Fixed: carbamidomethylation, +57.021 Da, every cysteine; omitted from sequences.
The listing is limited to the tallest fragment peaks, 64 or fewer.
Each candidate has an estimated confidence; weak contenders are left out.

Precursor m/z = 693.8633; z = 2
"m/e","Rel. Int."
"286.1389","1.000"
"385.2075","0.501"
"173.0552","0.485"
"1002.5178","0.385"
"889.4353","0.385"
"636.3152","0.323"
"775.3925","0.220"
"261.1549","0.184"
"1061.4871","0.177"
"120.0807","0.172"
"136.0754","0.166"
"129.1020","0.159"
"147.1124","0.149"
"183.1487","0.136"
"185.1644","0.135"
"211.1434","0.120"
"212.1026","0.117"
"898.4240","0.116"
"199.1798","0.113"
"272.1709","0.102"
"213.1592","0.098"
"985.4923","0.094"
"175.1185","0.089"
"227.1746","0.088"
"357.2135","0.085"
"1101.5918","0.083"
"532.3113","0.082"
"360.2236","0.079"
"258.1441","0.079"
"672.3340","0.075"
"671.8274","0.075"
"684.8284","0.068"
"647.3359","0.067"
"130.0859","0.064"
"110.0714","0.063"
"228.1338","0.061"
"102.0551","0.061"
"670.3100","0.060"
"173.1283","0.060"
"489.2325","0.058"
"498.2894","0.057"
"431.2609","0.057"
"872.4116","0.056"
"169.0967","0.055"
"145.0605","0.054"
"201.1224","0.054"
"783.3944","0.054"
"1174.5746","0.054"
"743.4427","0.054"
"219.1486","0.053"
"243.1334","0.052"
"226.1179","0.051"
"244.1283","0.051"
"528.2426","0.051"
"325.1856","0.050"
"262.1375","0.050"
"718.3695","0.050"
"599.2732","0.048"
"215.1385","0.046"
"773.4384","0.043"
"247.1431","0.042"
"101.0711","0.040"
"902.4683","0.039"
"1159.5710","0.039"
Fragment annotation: 147.1124: y1+ +K, 261.1549: y2+ +N, 360.2236: y3+ +V, 431.2609: y4+ +A, 532.3113: y5+ +T, 647.3359: y6+ +D, 718.3695: y7+ +A, 775.3925: y8+ +G, 889.4353: y9+ +N, 1002.5178: y10+ +L, 1101.5918: y11+ +V, 173.0552: b1+ +[Carbamyl]-E, 286.1389: b2+ +L, 385.2075: b3+ +V, 498.2894: b4+ +L, 129.1020: y1-H2O+, 130.0859: y1-NH3+, 244.1283: y2-NH3+, 872.4116: y9-NH3+, 985.4923: y10-NH3+, 145.0605: a1+, 258.1441: a2+, 357.2135: a3+, 185.1644: int(LV-CO), 213.1592: int(LV), 228.1338: int(LN), 102.0551: Imm-E
Match: [Carbamyl]-ELVLNGADTAVNK
Match probability: 99%
Modifications: carbamylation on the N-terminus | Molecular formula: C58H99N17O22 | Matched intensity: 61% | Protein match: Probable E3 ubiquitin-protein ligase HERC4 (HERC4, Q5GLZ8) | Protein positions: 878-890

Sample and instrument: Source species: Homo sapiens. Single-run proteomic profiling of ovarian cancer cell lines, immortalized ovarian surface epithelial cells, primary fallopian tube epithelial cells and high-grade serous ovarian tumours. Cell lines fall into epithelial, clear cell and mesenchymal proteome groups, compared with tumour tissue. Sample conditions: material: cell line; strain: 59M. The digesting enzyme was trypsin. The spectra were recorded with HCD fragmentation.